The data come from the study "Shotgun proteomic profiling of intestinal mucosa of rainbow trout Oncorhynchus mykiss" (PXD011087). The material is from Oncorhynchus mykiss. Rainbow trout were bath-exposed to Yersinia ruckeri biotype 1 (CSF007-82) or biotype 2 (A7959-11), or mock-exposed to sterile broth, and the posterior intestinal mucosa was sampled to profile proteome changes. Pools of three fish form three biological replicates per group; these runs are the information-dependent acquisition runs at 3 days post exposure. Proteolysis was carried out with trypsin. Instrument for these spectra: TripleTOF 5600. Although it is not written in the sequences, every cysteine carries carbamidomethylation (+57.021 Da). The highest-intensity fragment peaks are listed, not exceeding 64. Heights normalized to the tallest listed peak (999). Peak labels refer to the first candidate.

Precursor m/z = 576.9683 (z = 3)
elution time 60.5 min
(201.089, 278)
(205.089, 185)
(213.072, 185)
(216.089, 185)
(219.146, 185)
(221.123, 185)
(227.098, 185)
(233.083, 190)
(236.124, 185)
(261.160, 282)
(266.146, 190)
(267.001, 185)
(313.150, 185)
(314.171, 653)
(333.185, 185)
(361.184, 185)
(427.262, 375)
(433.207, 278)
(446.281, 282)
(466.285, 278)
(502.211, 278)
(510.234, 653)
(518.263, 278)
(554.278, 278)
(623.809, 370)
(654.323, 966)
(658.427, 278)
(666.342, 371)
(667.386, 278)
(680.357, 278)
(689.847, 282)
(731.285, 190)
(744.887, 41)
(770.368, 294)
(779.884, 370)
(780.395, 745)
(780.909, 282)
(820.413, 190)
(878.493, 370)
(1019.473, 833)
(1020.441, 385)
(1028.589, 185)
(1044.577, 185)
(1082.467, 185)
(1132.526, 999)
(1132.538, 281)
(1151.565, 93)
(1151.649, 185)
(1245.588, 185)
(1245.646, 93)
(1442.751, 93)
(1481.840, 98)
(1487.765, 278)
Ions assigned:
* 261.160 = y2
* 518.263 = y4
* 1019.473 = y9
* 510.234 = y9²⁺
* 1132.538 = y10
* 1245.646 = y11
* 1487.765 = y13
* 779.884 = y14²⁺
Plausible peptides:
* GIAELLIGGSHYQENK [0.90]
Molecular formula: C76H121N21O25; Calculated mass: 1727.8842 Da; Precursor mass error: -0.7 ppm; Intensity explained: 20%; Bond coverage: 7 of 15; Precursor neutral mass: 1727.883 Da